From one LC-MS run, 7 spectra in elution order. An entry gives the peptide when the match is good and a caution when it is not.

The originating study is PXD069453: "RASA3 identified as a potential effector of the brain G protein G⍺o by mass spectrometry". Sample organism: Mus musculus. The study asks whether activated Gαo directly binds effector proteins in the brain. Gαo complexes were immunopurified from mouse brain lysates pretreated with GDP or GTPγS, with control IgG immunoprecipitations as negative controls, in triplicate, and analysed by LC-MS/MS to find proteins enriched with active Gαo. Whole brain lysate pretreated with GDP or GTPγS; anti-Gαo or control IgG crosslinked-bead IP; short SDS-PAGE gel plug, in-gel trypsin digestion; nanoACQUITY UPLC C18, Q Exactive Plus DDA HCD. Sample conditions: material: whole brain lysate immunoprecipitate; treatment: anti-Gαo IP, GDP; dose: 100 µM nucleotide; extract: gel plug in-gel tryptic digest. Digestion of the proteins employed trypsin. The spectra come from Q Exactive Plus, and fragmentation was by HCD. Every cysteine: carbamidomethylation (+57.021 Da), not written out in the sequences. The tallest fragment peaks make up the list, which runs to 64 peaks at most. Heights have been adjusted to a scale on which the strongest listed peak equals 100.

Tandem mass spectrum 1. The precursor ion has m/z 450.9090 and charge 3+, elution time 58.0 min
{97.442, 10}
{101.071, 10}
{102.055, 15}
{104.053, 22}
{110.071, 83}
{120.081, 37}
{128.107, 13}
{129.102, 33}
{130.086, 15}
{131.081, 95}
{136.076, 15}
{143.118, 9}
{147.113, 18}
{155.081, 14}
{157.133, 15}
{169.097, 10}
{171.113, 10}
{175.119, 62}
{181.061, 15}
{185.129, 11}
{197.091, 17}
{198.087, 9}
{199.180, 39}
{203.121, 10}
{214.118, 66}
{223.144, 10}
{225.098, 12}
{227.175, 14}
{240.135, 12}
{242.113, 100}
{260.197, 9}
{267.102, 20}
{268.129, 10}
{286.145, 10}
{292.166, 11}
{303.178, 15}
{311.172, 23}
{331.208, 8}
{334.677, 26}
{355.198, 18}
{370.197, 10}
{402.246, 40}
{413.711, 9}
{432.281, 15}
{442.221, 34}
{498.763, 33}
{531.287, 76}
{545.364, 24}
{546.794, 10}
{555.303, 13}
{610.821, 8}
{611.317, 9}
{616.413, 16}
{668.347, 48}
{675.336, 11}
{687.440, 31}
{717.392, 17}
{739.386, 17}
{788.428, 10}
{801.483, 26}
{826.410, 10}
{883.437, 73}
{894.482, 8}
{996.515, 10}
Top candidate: (+26)-SQLLGSAHEVQR (strong)
Marked peaks:
{97.442, 10} ?
{101.071, 10} imm. Q
{102.055, 15} imm. E
{104.053, 22} ?
{110.071, 83} imm. H
{120.081, 37} ?
{128.107, 13} ?
{129.102, 33} ?
{130.086, 15} ?
{131.081, 95} ?
{136.076, 15} ?
{143.118, 9} internal-LG-CO
{147.113, 18} ?
{155.081, 14} ?
{157.133, 15} ?
{169.097, 10} ?
{171.113, 10} internal-LG
{175.119, 62} y1
{181.061, 15} ?
{185.129, 11} ?
{197.091, 17} ?
{198.087, 9} ?
{199.180, 39} internal-LL-CO
{203.121, 10} ?
{214.118, 66} a2
{223.144, 10} ?
{225.098, 12} ?
{227.175, 14} internal-LL
{240.135, 12} ?
{242.113, 100} b2
{260.197, 9} ?
{267.102, 20} ?
{268.129, 10} ?
{286.145, 10} ?
{292.166, 11} ?
{303.178, 15} y2
{311.172, 23} ?
{331.208, 8} ?
{334.677, 26} y5^2+
{355.198, 18} b3
{370.197, 10} y6^2+
{402.246, 40} y3
{413.711, 9} y7^2+
{432.281, 15} ?
{442.221, 34} y8^2+
{498.763, 33} y9^2+
{531.287, 76} y4
{545.364, 24} ?
{546.794, 10} y10-NH3^2+
{555.303, 13} y10^2+
{610.821, 8} y11-NH3^2+
{611.317, 9} ?
{616.413, 16} ?
{668.347, 48} y5
{675.336, 11} ?
{687.440, 31} ?
{717.392, 17} ?
{739.386, 17} y6
{788.428, 10} ?
{801.483, 26} ?
{826.410, 10} y7
{883.437, 73} y8
{894.482, 8} ?
{996.515, 10} y9

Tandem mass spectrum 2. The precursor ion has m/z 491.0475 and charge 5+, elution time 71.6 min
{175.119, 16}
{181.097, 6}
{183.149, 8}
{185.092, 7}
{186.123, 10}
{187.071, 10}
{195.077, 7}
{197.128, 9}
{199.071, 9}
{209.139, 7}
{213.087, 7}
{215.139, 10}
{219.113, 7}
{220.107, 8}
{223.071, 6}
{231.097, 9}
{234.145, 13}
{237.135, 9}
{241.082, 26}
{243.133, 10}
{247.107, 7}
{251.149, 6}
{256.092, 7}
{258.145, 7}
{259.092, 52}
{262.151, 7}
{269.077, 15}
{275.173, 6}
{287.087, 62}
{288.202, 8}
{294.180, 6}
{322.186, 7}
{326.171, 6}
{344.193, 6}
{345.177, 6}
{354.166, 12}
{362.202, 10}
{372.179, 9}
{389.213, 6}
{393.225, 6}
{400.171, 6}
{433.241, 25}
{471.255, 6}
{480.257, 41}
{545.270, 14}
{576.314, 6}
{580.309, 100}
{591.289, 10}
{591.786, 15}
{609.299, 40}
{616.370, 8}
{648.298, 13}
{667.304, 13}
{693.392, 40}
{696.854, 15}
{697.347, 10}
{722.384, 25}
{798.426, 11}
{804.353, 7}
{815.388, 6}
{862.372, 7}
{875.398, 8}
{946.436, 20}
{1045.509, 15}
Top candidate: AAADSAGKN(deam)GLTPLHVAAHYDNQK via the M+1 peak (strong)
Marked peaks:
{175.119, 16} ?
{181.097, 6} ?
{183.149, 8} ?
{185.092, 7} ?
{186.123, 10} a3
{187.071, 10} ?
{195.077, 7} ?
{197.128, 9} ?
{199.071, 9} ?
{209.139, 7} ?
{213.087, 7} ?
{215.139, 10} ?
{219.113, 7} ?
{220.107, 8} ?
{223.071, 6} ?
{231.097, 9} ?
{234.145, 13} ?
{237.135, 9} ?
{241.082, 26} ?
{243.133, 10} ?
{247.107, 7} ?
{251.149, 6} ?
{256.092, 7} ?
{258.145, 7} y2-NH3
{259.092, 52} ?
{262.151, 7} ?
{269.077, 15} ?
{275.173, 6} y2
{287.087, 62} ?
{288.202, 8} ?
{294.180, 6} ?
{322.186, 7} ?
{326.171, 6} ?
{344.193, 6} ?
{345.177, 6} ?
{354.166, 12} ?
{362.202, 10} ?
{372.179, 9} ?
{389.213, 6} y3
{393.225, 6} ?
{400.171, 6} ?
{433.241, 25} ?
{471.255, 6} ?
{480.257, 41} ?
{545.270, 14} ?
{576.314, 6} ?
{580.309, 100} ?
{591.289, 10} ?
{591.786, 15} y10^2+
{609.299, 40} ?
{616.370, 8} ?
{648.298, 13} ?
{667.304, 13} y5
{693.392, 40} ?
{696.854, 15} y12^2+
{697.347, 10} ?
{722.384, 25} ?
{798.426, 11} ?
{804.353, 7} ?
{815.388, 6} ?
{862.372, 7} ?
{875.398, 8} y7
{946.436, 20} y8
{1045.509, 15} y9

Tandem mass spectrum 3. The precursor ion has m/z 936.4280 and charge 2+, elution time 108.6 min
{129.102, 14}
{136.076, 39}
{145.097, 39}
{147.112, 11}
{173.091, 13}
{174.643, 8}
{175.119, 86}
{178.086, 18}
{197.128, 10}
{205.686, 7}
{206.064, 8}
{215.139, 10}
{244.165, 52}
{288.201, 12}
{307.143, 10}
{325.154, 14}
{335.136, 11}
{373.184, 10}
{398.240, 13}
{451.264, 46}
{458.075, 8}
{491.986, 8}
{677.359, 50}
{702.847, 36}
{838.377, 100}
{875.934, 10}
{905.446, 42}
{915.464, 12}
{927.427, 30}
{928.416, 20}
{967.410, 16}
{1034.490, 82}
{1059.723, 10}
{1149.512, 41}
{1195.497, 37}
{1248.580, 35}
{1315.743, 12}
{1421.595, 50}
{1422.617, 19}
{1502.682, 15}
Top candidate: (ac)-YFDRVDENNPEYLR (strong)
Marked peaks:
{129.102, 14} ?
{136.076, 39} imm. Y
{145.097, 39} ?
{147.112, 11} ?
{173.091, 13} ?
{174.643, 8} ?
{175.119, 86} y1
{178.086, 18} a1
{197.128, 10} ?
{205.686, 7} ?
{206.064, 8} ?
{215.139, 10} ?
{244.165, 52} ?
{288.201, 12} y2
{307.143, 10} ?
{325.154, 14} a2
{335.136, 11} b2-H2O
{373.184, 10} ?
{398.240, 13} ?
{451.264, 46} y3
{458.075, 8} ?
{491.986, 8} ?
{677.359, 50} y5
{702.847, 36} y11^2+
{838.377, 100} b6
{875.934, 10} ?
{905.446, 42} y7
{915.464, 12} ?
{927.427, 30} p-H2O^2+
{928.416, 20} ?
{967.410, 16} b7
{1034.490, 82} y8
{1059.723, 10} ?
{1149.512, 41} y9
{1195.497, 37} b9
{1248.580, 35} y10
{1315.743, 12} ?
{1421.595, 50} b11
{1422.617, 19} ?
{1502.682, 15} y12-NH3

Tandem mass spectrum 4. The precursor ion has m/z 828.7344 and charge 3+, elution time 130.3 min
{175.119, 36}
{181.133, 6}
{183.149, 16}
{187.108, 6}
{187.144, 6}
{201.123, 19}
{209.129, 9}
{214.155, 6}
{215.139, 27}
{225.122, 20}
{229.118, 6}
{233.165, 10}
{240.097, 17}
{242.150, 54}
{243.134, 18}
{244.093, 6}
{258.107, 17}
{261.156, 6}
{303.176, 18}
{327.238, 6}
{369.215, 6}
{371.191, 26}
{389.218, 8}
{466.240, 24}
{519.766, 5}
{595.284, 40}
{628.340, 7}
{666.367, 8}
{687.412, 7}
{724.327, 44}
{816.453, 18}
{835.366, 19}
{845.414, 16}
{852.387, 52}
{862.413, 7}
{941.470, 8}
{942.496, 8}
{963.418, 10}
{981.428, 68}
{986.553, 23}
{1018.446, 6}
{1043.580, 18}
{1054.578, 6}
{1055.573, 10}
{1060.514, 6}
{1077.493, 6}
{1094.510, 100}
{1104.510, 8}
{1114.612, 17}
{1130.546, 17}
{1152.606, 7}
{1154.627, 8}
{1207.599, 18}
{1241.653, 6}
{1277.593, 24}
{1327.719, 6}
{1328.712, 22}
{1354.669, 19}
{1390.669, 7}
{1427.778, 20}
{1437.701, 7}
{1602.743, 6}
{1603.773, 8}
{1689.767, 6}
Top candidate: LQQ(deam)LFNHTM(ox)FILEQEEYQR (strong) or LQ(deam)QLFNHTM(ox)FILEQEEYQR (very weak)
Marked peaks (top candidate):
{175.119, 36} y1
{181.133, 6} ?
{183.149, 16} ?
{187.108, 6} ?
{187.144, 6} ?
{201.123, 19} ?
{209.129, 9} ?
{214.155, 6} a2
{215.139, 27} internal-Q(deam)L-CO
{225.122, 20} b2-NH3
{229.118, 6} ?
{233.165, 10} ?
{240.097, 17} ?
{242.150, 54} b2
{243.134, 18} internal-Q(deam)L
{244.093, 6} ?
{258.107, 17} internal-QQ(deam)
{261.156, 6} ?
{303.176, 18} y2
{327.238, 6} ?
{369.215, 6} ?
{371.191, 26} b3
{389.218, 8} ?
{466.240, 24} y3
{519.766, 5} ?
{595.284, 40} y4
{628.340, 7} ?
{666.367, 8} ?
{687.412, 7} ?
{724.327, 44} y5
{816.453, 18} ?
{835.366, 19} y6-NH3
{845.414, 16} ?
{852.387, 52} y6
{862.413, 7} ?
{941.470, 8} ?
{942.496, 8} ?
{963.418, 10} y7-H2O
{981.428, 68} y7
{986.553, 23} ?
{1018.446, 6} ?
{1043.580, 18} ?
{1054.578, 6} ?
{1055.573, 10} ?
{1060.514, 6} ?
{1077.493, 6} y8-NH3
{1094.510, 100} y8
{1104.510, 8} ?
{1114.612, 17} ?
{1130.546, 17} b9
{1152.606, 7} ?
{1154.627, 8} ?
{1207.599, 18} y9
{1241.653, 6} ?
{1277.593, 24} b10
{1327.719, 6} ?
{1328.712, 22} ?
{1354.669, 19} y10
{1390.669, 7} b11
{1427.778, 20} ?
{1437.701, 7} y11-CH4SO
{1602.743, 6} y12
{1603.773, 8} ?
{1689.767, 6} ?

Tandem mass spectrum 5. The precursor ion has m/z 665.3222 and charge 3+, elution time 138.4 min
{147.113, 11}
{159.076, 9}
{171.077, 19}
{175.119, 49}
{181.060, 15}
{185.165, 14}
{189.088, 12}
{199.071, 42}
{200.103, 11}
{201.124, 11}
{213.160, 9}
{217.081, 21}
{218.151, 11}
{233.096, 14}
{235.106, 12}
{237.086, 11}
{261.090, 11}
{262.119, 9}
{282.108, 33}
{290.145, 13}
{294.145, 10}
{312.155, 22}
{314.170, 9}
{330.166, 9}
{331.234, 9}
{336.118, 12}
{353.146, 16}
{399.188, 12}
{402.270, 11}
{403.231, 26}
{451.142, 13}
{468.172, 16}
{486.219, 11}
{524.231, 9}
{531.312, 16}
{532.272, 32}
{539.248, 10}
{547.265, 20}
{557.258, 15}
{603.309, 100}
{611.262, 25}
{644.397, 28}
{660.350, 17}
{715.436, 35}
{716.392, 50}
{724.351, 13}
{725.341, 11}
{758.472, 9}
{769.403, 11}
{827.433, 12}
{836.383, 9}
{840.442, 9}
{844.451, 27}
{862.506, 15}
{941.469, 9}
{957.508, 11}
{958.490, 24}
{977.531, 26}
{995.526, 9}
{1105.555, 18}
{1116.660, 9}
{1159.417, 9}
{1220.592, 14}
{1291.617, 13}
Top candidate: (ac)-SSLSSAQADFNQLAELDR (strong)
Marked peaks:
{147.113, 11} ?
{159.076, 9} internal-SA
{171.077, 19} ?
{175.119, 49} y1
{181.060, 15} ?
{185.165, 14} ?
{189.088, 12} a2
{199.071, 42} b2-H2O
{200.103, 11} internal-AQ
{201.124, 11} internal-SL
{213.160, 9} ?
{217.081, 21} b2
{218.151, 11} ?
{233.096, 14} ?
{235.106, 12} ?
{237.086, 11} ?
{261.090, 11} ?
{262.119, 9} internal-FN
{282.108, 33} ?
{290.145, 13} y2
{294.145, 10} ?
{312.155, 22} b3-H2O
{314.170, 9} internal-LAE
{330.166, 9} b3
{331.234, 9} ?
{336.118, 12} ?
{353.146, 16} ?
{399.188, 12} b4-H2O
{402.270, 11} ?
{403.231, 26} y3
{451.142, 13} ?
{468.172, 16} ?
{486.219, 11} b5-H2O
{524.231, 9} ?
{531.312, 16} ?
{532.272, 32} y4
{539.248, 10} ?
{547.265, 20} ?
{557.258, 15} b6-H2O
{603.309, 100} y5
{611.262, 25} ?
{644.397, 28} ?
{660.350, 17} ?
{715.436, 35} ?
{716.392, 50} y6
{724.351, 13} ?
{725.341, 11} ?
{758.472, 9} ?
{769.403, 11} ?
{827.433, 12} y7-NH3
{836.383, 9} ?
{840.442, 9} ?
{844.451, 27} y7
{862.506, 15} ?
{941.469, 9} y8-NH3
{957.508, 11} ?
{958.490, 24} y8
{977.531, 26} ?
{995.526, 9} ?
{1105.555, 18} y9
{1116.660, 9} ?
{1159.417, 9} ?
{1220.592, 14} y10
{1291.617, 13} y11

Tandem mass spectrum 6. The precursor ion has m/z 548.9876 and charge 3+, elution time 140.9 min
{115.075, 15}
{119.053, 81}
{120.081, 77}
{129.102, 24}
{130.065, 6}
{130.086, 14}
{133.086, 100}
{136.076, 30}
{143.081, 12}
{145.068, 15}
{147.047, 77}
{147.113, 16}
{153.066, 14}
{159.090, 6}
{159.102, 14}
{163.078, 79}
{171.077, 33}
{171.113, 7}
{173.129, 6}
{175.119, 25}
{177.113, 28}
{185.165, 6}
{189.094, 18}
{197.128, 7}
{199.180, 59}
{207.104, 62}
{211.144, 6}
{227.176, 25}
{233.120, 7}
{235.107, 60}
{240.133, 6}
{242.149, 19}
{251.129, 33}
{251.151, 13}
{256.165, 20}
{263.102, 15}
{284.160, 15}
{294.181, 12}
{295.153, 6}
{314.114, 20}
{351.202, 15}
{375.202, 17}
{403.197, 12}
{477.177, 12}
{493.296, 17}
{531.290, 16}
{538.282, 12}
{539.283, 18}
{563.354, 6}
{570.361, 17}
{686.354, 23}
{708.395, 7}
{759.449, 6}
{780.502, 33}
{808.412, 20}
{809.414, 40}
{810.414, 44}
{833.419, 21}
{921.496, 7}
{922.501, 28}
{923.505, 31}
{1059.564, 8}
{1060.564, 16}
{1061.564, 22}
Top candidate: (ac)-AGILPSHFPLPAAIAK (very weak)
Marked peaks:
{115.075, 15} ?
{119.053, 81} ?
{120.081, 77} imm. F
{129.102, 24} y1-H2O
{130.065, 6} ?
{130.086, 14} y1-NH3
{133.086, 100} ?
{136.076, 30} ?
{143.081, 12} a2
{145.068, 15} ?
{147.047, 77} ?
{147.113, 16} y1
{153.066, 14} b2-H2O
{159.090, 6} ?
{159.102, 14} ?
{163.078, 79} ?
{171.077, 33} b2
{171.113, 7} ?
{173.129, 6} ?
{175.119, 25} ?
{177.113, 28} ?
{185.165, 6} ?
{189.094, 18} ?
{197.128, 7} ?
{199.180, 59} ?
{207.104, 62} ?
{211.144, 6} ?
{227.176, 25} ?
{233.120, 7} ?
{235.107, 60} ?
{240.133, 6} ?
{242.149, 19} ?
{251.129, 33} ?
{251.151, 13} ?
{256.165, 20} a3
{263.102, 15} ?
{284.160, 15} b3
{294.181, 12} ?
{295.153, 6} ?
{314.114, 20} ?
{351.202, 15} ?
{375.202, 17} ?
{403.197, 12} ?
{477.177, 12} ?
{493.296, 17} ?
{531.290, 16} ?
{538.282, 12} ?
{539.283, 18} ?
{563.354, 6} ?
{570.361, 17} y6
{686.354, 23} ?
{708.395, 7} ?
{759.449, 6} ?
{780.502, 33} y8
{808.412, 20} ?
{809.414, 40} ?
{810.414, 44} ?
{833.419, 21} ?
{921.496, 7} ?
{922.501, 28} ?
{923.505, 31} ?
{1059.564, 8} ?
{1060.564, 16} ?
{1061.564, 22} ?

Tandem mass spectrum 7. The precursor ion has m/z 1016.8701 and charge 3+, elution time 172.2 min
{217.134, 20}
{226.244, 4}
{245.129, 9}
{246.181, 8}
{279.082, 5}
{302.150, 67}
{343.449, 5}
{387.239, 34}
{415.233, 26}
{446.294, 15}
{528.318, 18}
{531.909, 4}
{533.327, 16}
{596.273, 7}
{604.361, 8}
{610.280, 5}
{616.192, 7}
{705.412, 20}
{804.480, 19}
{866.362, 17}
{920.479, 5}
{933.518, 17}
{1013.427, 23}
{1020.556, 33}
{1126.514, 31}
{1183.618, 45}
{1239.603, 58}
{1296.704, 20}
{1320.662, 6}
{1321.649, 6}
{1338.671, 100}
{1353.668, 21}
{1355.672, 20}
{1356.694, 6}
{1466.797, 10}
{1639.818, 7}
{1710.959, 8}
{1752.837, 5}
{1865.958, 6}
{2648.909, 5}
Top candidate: (ac)-VNSEQEHFLIVPFGLLYSEVTASSLVK (moderate)
Marked peaks:
{217.134, 20} internal-PF-CO
{226.244, 4} ?
{245.129, 9} internal-PF
{246.181, 8} y2
{279.082, 5} ?
{302.150, 67} internal-PFG
{343.449, 5} ?
{387.239, 34} ?
{415.233, 26} internal-PFGL
{446.294, 15} y4
{528.318, 18} internal-PFGLL
{531.909, 4} ?
{533.327, 16} y5
{596.273, 7} ?
{604.361, 8} y6
{610.280, 5} ?
{616.192, 7} ?
{705.412, 20} y7
{804.480, 19} y8
{866.362, 17} b7
{920.479, 5} ?
{933.518, 17} y9
{1013.427, 23} b8
{1020.556, 33} y10
{1126.514, 31} b9
{1183.618, 45} y11
{1239.603, 58} b10
{1296.704, 20} y12
{1320.662, 6} b11-H2O
{1321.649, 6} b11-NH3
{1338.671, 100} b11
{1353.668, 21} ?
{1355.672, 20} ?
{1356.694, 6} ?
{1466.797, 10} y14
{1639.818, 7} b14
{1710.959, 8} ?
{1752.837, 5} ?
{1865.958, 6} b16
{2648.909, 5} ?